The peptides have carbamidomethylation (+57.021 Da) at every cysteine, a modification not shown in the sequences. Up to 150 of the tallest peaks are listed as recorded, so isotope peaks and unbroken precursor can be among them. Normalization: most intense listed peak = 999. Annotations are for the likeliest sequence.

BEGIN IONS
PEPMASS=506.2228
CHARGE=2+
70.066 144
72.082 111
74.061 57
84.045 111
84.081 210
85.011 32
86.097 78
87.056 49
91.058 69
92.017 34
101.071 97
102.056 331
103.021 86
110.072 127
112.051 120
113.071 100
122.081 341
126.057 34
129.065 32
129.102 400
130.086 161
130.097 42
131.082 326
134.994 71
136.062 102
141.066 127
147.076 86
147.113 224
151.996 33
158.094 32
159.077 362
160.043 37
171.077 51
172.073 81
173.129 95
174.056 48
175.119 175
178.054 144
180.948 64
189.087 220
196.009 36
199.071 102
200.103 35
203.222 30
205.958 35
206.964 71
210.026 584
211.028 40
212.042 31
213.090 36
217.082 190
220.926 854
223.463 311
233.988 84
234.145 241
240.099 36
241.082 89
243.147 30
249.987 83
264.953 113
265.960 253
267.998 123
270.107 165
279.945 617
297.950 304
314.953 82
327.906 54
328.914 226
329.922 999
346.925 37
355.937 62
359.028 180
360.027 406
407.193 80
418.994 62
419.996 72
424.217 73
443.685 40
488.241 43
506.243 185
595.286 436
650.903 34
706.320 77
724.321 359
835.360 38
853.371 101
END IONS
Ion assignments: y1 +K at 147.113 | y2 +S at 234.145 | y3 +W(kyn) at 424.217 | y5 +GN at 595.286 | y6 +E at 724.321 | y7 +E at 853.371 | b2 +AS at 159.077 | y1-H2O at 129.102 | y1-NH3 at 130.086 | y3-NH3 at 407.193 | y6-H2O at 706.320 | y7-H2O at 835.360 | b2-H2O at 141.066 | b3-H2O at 270.107 | a2 at 131.082 | immonium E-H2O at 84.045 | immonium K-NH3 at 84.081 | immonium N at 87.056 | immonium E at 102.056
Best candidate: ASEEGNW(kyn)SK
How sure: high, 90%
Elemental formula: C41H62N12O18
Precursor mass error: +0.5 ppm
Intensity explained: 29%
Source protein: Methionine--tRNA ligase, cytoplasmic (MES1, P00958)
Residues: 400-408

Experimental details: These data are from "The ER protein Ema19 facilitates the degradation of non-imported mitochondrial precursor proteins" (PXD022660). Species in the dataset: Chlamydomonas reinhardtii and Saccharomyces cerevisiae. Recorded for this sample: material: cell lysate; medium: full medium with 2% glucose; extract: GFP-Trap co-immunoprecipitation, on-bead tryptic digest. Proteolysis was carried out with trypsin. Instrument used: Q Exactive HF. Fragments with a clear isotope pattern were recalculated as singly charged ions.